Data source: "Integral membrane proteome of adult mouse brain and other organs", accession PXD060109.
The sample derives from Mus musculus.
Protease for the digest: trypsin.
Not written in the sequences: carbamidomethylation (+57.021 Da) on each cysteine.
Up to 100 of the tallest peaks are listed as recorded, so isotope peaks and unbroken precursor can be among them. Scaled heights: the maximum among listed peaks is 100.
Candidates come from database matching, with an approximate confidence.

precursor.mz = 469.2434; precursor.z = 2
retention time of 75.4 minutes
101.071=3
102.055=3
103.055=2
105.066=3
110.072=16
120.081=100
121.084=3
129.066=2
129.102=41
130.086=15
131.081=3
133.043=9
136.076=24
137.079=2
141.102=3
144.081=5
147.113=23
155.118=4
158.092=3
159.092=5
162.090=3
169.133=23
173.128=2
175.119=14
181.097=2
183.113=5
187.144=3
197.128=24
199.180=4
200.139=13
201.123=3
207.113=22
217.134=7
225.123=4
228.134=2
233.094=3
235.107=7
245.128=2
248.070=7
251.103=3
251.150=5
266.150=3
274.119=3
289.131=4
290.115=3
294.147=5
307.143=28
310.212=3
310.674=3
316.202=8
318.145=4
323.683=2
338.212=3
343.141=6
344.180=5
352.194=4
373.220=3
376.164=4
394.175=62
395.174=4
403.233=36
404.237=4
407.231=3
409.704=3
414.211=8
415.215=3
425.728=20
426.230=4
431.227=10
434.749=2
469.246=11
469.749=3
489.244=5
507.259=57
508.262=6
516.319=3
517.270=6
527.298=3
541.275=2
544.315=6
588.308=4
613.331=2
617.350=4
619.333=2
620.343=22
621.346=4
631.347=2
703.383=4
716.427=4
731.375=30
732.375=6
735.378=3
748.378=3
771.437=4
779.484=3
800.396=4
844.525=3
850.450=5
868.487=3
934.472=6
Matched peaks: 120.081 -> immonium F, 121.084 -> immonium F 13C, 129.102 -> y1-18, 130.086 -> y1-17, 133.043 -> immonium C(cam), 147.113 -> y1, 169.133 -> internal T(-18.01)L-28, 173.128 -> internal IS-28, 183.113 -> internal IS-18, 197.128 -> internal T(-18.01)L, 201.123 -> internal IS, 207.113 -> a2, 235.107 -> b2, 245.128 -> y4-18^2, 248.070 -> internal SC, 289.131 -> y2-18, 290.115 -> y2-17, 307.143 -> y2, 310.212 -> internal T(-18.01)LI, 310.674 -> y5^2, 318.145 -> b3, 352.194 -> y6^2, 376.164 -> y3-18, 394.175 -> y3, 395.174 -> y3 13C, 403.233 -> a4, 404.237 -> a4 13C, 425.728 -> y7^2, 426.230 -> y7^2 13C, 431.227 -> b4, 469.246 -> parent^2, 469.749 -> parent^2 13C, 489.244 -> y4-18, 507.259 -> y4, 508.262 -> y4 13C, 516.319 -> a5, 544.315 -> b5, 613.331 -> b6-18, 620.343 -> y5, 621.346 -> y5 13C, 631.347 -> b6, 703.383 -> y6, 850.450 -> y7
Top hit: SFT(-18.01)LISCK - 0.90
Modifications: dehydration on T3
Monoisotopic mass: 936.4739 Da
Bonds covered: 7 of 7
Observed mass: 936.472 Da